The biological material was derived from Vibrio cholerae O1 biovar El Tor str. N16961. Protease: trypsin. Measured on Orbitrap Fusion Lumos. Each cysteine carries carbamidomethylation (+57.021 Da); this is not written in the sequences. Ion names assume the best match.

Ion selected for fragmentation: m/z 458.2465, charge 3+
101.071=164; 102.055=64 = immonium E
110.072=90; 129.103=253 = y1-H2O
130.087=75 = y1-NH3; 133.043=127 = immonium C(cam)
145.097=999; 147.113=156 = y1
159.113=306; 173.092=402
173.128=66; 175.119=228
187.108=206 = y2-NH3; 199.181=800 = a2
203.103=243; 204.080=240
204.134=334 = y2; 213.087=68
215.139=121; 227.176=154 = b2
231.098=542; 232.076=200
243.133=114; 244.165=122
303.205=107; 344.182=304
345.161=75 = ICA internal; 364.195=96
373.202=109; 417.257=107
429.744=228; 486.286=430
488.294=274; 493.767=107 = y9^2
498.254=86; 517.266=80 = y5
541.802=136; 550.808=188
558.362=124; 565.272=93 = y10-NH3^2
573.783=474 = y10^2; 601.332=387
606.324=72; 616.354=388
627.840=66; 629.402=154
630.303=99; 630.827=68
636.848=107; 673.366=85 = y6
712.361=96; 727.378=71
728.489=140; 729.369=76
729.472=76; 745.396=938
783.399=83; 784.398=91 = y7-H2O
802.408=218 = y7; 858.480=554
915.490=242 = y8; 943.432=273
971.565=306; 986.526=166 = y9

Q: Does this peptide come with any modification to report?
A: No, there is none to report.

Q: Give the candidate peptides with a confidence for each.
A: LICAIERPTDGK
Match confidence: 99%
Another precursor seems to contribute: TATELIEQANKR (3+), giving b2 173.09, y1 175.12, y3 417.26, y4 488.29, y5 616.35, y6 745.40, y7 858.48, y8 971.57